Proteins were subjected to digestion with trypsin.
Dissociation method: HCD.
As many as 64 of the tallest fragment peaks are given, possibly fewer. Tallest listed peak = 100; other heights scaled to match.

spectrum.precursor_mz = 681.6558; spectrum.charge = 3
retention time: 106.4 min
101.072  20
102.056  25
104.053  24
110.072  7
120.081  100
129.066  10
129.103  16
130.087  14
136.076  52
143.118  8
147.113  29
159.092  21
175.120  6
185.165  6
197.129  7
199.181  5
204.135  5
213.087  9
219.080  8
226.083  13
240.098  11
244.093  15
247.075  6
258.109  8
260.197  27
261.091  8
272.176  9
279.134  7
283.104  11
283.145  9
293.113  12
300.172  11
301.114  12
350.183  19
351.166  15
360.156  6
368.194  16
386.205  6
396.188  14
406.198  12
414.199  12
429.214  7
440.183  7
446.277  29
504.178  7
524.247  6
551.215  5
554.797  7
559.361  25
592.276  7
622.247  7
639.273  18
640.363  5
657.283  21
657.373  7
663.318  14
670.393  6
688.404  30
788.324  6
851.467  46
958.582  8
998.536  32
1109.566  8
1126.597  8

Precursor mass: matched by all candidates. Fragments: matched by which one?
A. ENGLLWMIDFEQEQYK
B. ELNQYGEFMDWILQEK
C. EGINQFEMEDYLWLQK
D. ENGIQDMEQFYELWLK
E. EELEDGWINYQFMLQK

The answer is D.

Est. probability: 99%
Fragment matches: {"120.081": "imm. F", "136.076": "imm. Y", "851.467": "y6", "998.536": "y7", "688.404": "y5", "147.113": "y1", "446.277": "y3", "260.197": "y2", "102.056": "a1", "559.361": "y4", "104.053": "imm. M", "159.092": "imm. W", "657.283": "b6", "101.072": "imm. Q", "639.273": "b6-18", "129.103": "y1-18", "244.093": "b2", "396.188": "b4-18", "130.087": "y1-17", "226.083": "b2-18", "293.113": "int(YE)", "301.114": "b3", "406.198": "int(YEL)", "414.199": "b4", "240.098": "int(EQ-18)", "300.172": "int(LW)", "283.104": "b3-18", "272.176": "int(LW-28)", "258.109": "int(EQ)", "261.091": "int(ME)", "1109.566": "y8-17", "1126.597": "y8", "219.080": "int(DM-28)", "504.178": "int(QDME)", "429.214": "int(ELW)", "554.797": "y8-18^2", "592.276": "int(YELW)", "440.183": "int(FYE)", "247.075": "int(DM)", "788.324": "b7", "524.247": "b5-18", "386.205": "a4", "670.393": "y5-18"}